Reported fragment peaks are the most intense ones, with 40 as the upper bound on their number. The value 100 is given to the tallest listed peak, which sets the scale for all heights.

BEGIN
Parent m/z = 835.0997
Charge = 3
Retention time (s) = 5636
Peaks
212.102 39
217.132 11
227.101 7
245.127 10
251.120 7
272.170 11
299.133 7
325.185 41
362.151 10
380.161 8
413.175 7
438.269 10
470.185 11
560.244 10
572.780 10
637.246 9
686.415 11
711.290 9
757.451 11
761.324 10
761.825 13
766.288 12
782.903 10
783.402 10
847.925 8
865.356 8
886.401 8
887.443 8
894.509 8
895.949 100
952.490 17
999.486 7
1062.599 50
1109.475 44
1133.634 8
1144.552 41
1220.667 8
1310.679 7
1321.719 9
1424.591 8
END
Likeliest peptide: SSTPNLLPEGGETSAPAHASLTLPR, highly likely, 90%
Modified residues: none | Molecular formula: C107H175N31O38 | Monoisotopic mass: 2502.2714 Da | Mass error: +2.3 ppm | Explained intensity: 58% | Backbone bonds with an ion: 11 of 24 | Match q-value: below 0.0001 | Organism: Sparus aurata | Precursor neutral mass: 2502.277 Da
Identified fragments: 212.102 int(PN), 227.101 int(PE), 272.170 y2, 325.185 int(PNL), 438.269 int(PNLL), 470.185 b5-NH3, 686.415 y6, 757.451 y7, 782.903 y16²⁺, 783.402 y16²⁺ M+1, 887.443 y18-NH3²⁺, 894.509 y8, 895.949 y18²⁺, 952.490 y19²⁺, 1062.599 y10, 1133.634 y11, 1220.667 y12, 1321.719 y13
Probably mixed in: FPNSNPFVEEDMDK/2 at m/z 834.87, with 245.127 b2, 560.244 b5, 637.246 y5, 766.288 y6, 865.356 y7, 1109.475 y9, 1424.591 y12

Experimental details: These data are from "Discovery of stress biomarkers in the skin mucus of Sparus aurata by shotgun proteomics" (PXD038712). The sample is from Sparus aurata. The sample: material: skin mucus; treatment: hypoxia. Digestion was done with trypsin. The instrument was Q Exactive.